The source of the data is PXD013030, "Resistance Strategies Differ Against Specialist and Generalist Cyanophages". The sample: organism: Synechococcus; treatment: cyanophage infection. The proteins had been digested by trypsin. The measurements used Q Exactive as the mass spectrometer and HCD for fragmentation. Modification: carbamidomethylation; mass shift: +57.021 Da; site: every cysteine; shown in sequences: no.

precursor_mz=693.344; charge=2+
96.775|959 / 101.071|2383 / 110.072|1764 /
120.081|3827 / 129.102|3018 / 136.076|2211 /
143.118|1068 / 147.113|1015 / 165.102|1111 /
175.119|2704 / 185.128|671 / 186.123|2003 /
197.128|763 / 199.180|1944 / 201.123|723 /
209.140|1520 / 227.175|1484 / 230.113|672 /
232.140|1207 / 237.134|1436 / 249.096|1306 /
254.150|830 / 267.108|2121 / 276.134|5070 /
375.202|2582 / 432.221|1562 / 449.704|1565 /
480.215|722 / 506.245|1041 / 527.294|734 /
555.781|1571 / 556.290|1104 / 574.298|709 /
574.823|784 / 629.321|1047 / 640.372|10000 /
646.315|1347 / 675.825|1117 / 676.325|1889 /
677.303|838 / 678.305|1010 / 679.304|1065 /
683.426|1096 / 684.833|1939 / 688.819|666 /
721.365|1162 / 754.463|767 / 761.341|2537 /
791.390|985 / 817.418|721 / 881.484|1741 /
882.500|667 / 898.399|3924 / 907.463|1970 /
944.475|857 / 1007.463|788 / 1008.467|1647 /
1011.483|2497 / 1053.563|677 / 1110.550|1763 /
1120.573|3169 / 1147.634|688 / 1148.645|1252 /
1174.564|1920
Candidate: FQVLHDVDAEGR
Posterior probability: 0.99
Chemical formula: C60H92N18O20
Calculated mass: 1384.6735 Da
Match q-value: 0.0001
Stretches of unproven order: F1-Q2, V7-D8, A9-E10
Marked peaks:
| m/z | ion |
|---|---|
| 276.134 | b2 |
| 898.399 | y8 |
| 120.081 | F immonium |
| 175.119 | y1 |
| 375.202 | b3 |
| 761.341 | y7 |
| 1011.483 | y9 |
| 101.071 | Q immonium |
| 684.833 | precursor-NH3^2+ |
| 110.072 | H immonium |
| 1110.550 | y10 |
| 555.781 | y10^2+ |
| 449.704 | y8^2+ |
| 432.221 | y4 |
| 646.315 | y6 |
| 232.140 | y2 |
| 506.245 | y9^2+ |